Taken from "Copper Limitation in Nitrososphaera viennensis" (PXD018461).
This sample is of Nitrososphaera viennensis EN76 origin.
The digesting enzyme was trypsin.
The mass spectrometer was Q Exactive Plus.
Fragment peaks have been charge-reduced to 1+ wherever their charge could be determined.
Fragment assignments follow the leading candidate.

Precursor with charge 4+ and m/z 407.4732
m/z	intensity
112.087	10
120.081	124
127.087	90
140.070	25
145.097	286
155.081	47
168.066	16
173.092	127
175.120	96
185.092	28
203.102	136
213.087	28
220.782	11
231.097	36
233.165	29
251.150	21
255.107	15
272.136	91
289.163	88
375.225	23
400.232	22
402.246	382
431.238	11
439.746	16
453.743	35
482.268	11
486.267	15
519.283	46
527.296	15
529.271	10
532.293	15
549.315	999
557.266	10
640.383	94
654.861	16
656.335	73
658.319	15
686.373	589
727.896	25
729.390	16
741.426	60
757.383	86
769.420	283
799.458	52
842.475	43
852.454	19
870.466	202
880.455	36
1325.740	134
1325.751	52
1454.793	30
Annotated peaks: imm R-NH3 at 112.087, imm F at 120.081, a2 at 145.097, b2-H2O at 155.081, b2 at 173.092, y1 at 175.120, TE-CO internal at 203.102, TE-H2O internal at 213.087, TE internal at 231.097, LH internal at 251.150, y2-NH3 at 272.136, y2 at 289.163, y6++ at 400.232, y3 at 402.246, y13+++ at 519.283, y4-NH3 at 532.293, y4 at 549.315, y11-NH3++ at 654.861, y5 at 686.373, y12++ at 727.896, y13-H2O++ at 769.420, y6 at 799.458, y11 at 1325.740, y12 at 1454.793
Peptide: ATEGDRVVLHFINR (99%)
Chemical formula: C71H115N23O21; Precursor mass error: -0.1 ppm; Share of listed intensity explained: 78%; Bond coverage: 9 of 13; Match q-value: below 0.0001; Source protein: Copper-containing nitrite reductase (NVIE_019250, A0A060HHW1); Residues: 90-103